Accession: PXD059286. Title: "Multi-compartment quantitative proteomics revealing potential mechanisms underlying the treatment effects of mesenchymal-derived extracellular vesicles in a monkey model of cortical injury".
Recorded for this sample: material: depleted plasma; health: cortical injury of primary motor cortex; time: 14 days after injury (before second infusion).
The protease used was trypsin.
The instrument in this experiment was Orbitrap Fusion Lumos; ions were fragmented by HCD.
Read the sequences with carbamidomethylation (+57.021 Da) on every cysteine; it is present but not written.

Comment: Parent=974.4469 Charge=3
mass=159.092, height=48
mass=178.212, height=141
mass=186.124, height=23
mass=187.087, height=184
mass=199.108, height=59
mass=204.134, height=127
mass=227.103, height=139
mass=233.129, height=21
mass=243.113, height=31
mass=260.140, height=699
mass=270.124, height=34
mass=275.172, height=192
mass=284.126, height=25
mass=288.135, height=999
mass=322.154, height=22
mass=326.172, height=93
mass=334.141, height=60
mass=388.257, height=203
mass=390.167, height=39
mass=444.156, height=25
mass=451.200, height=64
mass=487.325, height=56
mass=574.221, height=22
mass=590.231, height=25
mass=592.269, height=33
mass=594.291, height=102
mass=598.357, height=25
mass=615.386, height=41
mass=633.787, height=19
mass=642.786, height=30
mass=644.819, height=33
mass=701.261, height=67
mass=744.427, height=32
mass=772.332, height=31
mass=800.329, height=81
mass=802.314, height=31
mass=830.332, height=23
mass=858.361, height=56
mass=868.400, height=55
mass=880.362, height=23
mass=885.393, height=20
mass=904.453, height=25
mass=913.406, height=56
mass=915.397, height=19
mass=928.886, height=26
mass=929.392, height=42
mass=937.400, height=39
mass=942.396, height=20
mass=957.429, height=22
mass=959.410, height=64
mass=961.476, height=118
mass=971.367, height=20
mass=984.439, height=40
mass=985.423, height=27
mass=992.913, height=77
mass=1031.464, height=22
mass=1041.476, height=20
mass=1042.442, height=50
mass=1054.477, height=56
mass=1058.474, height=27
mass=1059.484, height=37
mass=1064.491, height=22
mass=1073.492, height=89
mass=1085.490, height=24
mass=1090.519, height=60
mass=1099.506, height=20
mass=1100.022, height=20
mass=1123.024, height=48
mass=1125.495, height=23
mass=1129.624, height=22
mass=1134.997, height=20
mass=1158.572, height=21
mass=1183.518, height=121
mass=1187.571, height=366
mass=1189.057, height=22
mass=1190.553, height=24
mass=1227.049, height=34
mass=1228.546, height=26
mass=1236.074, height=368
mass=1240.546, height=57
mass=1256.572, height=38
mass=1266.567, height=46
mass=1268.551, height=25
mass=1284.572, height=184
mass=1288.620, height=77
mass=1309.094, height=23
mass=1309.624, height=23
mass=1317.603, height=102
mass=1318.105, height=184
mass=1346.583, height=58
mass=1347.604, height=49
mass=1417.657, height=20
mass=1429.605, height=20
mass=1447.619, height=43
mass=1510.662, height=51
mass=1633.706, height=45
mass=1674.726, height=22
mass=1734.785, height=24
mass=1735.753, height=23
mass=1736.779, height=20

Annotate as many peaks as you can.
204.134 (y2) | 275.172 (y3) | 388.257 (y4) | 487.325 (y5) | 615.386 (y6) | 744.427 (y7) | 904.453 (y8) | 961.476 (y9) | 1090.519 (y10) | 1187.571 (y11) | 594.291 (y11 2+) | 1288.620 (y12) | 644.819 (y12 2+) | 1417.657 (y13) | 1073.492 (y18 2+) | 1123.024 (y19 2+) | 1236.074 (y21 2+) | 1317.603 (y22 2+) | 288.135 (b2) | 451.200 (b3) | 1633.706 (b12) | 1734.785 (b13) | 186.124 (y2-H2O) | 598.357 (y6-NH3) | 1064.491 (y18-H2O 2+) | 1227.049 (y21-H2O 2+) | 1309.094 (y22-NH3 2+) | 270.124 (b2-H2O) | 260.140 (a2) | 199.108 (int TP) | 227.103 (int PE) | 284.126 (int PEG) | 326.172 (int PEV) | 390.167 (int YPE) | 444.156 (int PEGC) | 701.261 (int PEGCEQ) | 858.361 (int PRCEWE) | 159.092 (immonium W) | 1318.105 (y22 2+ iso1)

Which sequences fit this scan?
TWYPEVPRCEWETPEGCEQVLAGK (firm)

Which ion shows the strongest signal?
What appears at m/z 288.135 is b2, namely the first 2 residues (TW), charge 1+.

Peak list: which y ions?
y2, y3, y4, y5, y6, y7, y8, y9, y10, y11, y12, y13, y18, y19, y21 and y22.